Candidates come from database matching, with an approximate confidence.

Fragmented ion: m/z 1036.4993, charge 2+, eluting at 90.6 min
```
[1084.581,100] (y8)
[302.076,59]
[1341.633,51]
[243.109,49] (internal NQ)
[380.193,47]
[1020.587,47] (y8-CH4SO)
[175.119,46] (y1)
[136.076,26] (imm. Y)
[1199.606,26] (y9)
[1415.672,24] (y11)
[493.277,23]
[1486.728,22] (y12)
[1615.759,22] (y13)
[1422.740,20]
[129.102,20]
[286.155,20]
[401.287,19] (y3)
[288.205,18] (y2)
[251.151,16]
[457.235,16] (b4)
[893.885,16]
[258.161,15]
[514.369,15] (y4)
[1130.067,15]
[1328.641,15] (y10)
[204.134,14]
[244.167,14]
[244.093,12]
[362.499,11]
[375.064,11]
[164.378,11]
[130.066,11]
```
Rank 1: LTNQEASEDPM(ox)YYLLLR
Confidence in the match: 0.99
Other possibilities: none close
Elemental formula: C91H142N22O31S
Calculated monoisotopic mass: 2070.9932 Da
Explained intensity: 53%
Bonds covered: 10 of 16
Precursor neutral mass: 2070.984 Da
Residues the ladder does not order: L1-Q4, P10-Y13

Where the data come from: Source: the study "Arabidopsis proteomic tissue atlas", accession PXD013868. The biological material was derived from Arabidopsis thaliana. The sample: strain: Columbia-0; genotype: wild type. Proteolytic enzyme: trypsin. The spectra come from Q Exactive HF, and fragmentation was by HCD.